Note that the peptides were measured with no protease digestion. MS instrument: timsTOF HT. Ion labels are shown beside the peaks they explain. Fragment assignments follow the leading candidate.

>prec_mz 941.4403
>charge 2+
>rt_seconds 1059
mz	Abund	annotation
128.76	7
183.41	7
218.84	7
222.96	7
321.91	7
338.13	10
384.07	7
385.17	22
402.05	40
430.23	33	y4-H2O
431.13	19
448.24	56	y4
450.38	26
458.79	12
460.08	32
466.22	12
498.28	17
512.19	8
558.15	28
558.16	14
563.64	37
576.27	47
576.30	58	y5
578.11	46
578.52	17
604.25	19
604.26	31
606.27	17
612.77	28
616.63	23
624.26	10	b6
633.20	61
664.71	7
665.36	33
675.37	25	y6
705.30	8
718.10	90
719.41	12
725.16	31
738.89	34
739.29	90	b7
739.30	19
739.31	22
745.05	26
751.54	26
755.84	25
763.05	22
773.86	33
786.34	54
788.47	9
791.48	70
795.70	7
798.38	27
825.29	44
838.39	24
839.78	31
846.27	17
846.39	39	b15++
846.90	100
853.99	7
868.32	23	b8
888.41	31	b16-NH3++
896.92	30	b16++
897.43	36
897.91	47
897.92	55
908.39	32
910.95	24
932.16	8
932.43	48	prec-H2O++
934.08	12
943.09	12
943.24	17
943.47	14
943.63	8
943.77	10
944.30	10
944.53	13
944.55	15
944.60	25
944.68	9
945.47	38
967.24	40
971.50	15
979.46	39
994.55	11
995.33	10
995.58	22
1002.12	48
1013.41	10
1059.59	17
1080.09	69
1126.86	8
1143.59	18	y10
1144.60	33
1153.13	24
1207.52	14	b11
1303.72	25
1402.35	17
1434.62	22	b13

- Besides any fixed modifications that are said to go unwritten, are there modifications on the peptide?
  The answer is no.

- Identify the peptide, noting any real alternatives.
  - PPQDGEDEPELVQKETA (0.99)